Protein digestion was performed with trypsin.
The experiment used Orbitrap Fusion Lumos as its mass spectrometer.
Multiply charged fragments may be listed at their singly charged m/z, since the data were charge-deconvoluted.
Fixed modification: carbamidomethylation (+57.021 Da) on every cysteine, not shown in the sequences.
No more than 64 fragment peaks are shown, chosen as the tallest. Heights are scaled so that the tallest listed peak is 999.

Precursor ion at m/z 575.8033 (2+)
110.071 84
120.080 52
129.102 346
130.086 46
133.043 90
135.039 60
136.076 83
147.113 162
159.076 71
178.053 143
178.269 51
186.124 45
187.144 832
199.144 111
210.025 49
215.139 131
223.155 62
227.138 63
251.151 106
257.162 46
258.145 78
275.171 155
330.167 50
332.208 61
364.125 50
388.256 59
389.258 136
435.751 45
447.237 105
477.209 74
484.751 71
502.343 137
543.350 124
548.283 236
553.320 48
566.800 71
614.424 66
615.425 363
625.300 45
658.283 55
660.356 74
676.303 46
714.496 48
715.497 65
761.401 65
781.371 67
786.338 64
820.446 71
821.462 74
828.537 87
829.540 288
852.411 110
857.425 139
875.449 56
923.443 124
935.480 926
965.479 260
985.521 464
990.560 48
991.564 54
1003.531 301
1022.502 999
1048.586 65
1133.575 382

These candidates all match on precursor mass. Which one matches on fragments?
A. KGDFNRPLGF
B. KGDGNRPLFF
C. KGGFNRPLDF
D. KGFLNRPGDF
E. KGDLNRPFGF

Option C: KGGFNRPLDF. Ion types: b and y; matched: 4 for A, 4 for B, 7 for C, 5 for D and 4 for E.

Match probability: 99%
Ions assigned: 120.080 is Imm-F; 186.124 is b2; 435.751 is b8(2+); 484.751 is b9-NH3(2+); 566.800 is parent-H2O(2+); 660.356 is b6; 761.401 is y6; 965.479 is y8; 985.521 is b9; 1022.502 is y9